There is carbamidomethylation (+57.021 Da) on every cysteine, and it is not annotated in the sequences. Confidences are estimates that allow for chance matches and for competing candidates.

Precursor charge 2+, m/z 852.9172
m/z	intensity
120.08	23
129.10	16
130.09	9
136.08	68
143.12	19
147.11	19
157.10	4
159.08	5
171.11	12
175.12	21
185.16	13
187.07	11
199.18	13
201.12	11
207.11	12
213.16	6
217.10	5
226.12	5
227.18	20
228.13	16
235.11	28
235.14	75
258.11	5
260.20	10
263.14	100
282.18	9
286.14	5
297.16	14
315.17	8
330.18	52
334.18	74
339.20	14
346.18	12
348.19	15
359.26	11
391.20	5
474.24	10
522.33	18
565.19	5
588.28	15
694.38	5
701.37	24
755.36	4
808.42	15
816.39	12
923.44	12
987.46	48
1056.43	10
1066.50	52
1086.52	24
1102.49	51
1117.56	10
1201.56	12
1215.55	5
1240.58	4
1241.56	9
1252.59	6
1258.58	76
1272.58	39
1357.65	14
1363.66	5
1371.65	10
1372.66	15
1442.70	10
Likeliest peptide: FSLVGVDGNDINQGNR
Match confidence: 0.99
Elemental formula: C71H113N23O26
Precursor error: -1.7 ppm
Explained intensity: 35%
Bond coverage: 12 of 15
Protein: Calponin-homology (CH) domain-containing protein (PANT1444_LOCUS3014, A0A7S0E3N6)
Organism: Phaeocystis antarctica
Specificity: one end was not made by the enzyme
Residues the ladder does not order: F1-S2, G8-N9, G14-N15
Matched peaks:
imm F	120.08
y1	175.12
a2	207.11
b2-H2O	217.10
b2	235.11
b3-H2O	330.18
y3	346.18
b3	348.19
y4	474.24
y5	588.28
y6	701.37
y7	816.39
y9	987.46
y10	1102.49
b11	1117.56
y11	1201.56
y12	1258.58
y13	1357.65

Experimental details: In terms of species, the sample is from Phaeocystis antarctica. enzyme=trypsin. Data acquired on Q Exactive.